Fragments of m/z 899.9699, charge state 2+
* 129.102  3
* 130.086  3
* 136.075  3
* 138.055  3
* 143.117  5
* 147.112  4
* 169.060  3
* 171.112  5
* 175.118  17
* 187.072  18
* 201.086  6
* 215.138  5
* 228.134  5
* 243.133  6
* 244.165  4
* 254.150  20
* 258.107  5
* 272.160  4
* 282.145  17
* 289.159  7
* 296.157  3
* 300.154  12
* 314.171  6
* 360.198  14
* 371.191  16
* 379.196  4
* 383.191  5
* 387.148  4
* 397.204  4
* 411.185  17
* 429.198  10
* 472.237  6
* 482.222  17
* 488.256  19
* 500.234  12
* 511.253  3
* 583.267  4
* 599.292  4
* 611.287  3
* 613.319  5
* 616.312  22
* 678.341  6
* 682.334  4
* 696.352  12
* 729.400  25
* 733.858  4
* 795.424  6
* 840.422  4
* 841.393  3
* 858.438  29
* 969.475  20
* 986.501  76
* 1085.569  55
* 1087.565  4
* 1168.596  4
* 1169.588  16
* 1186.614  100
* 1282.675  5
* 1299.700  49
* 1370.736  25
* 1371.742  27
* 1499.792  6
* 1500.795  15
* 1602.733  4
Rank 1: EGIEALTVQELQQANR, 0.99
PTMs: none | Monoisotopic mass: 1797.9221 Da | Precursor error: +1.8 ppm | Explained intensity: 87% | From protein: Mitochondrial proton/calcium exchanger protein (MEDL_37658, A0A8S3T1Q3) | Protein's organism: Mytilus edulis | Measured neutral mass: 1797.925 Da
Interpreted peaks:
  175.12 y1 +R
  289.16 y2 +N
  360.20 y3 +A
  488.26 y4 +Q
  616.31 y5 +Q
  729.40 y6 +L
  858.44 y7 +E
  986.50 y8 +Q
  1085.57 y9 +V
  1186.61 y10 +T
  1299.70 y11 +L
  1370.74 y12 +A
  1499.79 y13 +E
  187.07 b2 +EG
  300.15 b3 +I
  429.20 b4 +E
  500.23 b5 +A
  613.32 b6 +L
  599.29 y5-NH3
  840.42 y7-H2O
  969.48 y8-NH3
  1168.60 y10-H2O
  1169.59 y10-NH3
  1282.68 y11-NH3
  169.06 b2-H2O
  282.15 b3-H2O
  411.19 b4-H2O
  482.22 b5-H2O
  696.35 b7-H2O
  795.42 b8-H2O
  272.16 a3
  472.24 a5
  143.12 int. GI-CO
  171.11 int. GI
  201.09 int. EA
  215.14 int. LT
  228.13 int. VQ
  243.13 int. IE
  258.11 int. QE
  314.17 int. IEA
  371.19 int. QEL
  1371.74 y12 13C

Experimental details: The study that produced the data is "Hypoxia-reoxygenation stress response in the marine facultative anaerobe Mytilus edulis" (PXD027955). The sample originates from Mytilus edulis. Peptides were generated by digestion with trypsin. What were the spectra measured on? Q Exactive.